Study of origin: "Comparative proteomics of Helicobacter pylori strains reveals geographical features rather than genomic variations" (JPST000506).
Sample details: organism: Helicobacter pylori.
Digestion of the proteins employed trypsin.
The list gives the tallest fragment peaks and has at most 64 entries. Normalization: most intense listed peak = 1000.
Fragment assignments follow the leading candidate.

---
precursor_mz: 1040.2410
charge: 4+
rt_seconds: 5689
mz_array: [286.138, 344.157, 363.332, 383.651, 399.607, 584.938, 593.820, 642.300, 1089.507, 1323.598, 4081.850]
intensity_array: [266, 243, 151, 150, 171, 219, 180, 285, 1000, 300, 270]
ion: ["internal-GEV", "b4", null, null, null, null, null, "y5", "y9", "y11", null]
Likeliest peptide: SANATSYGEVIENFEEEPLENRLEIYAPNHVFC(cam)STK - about even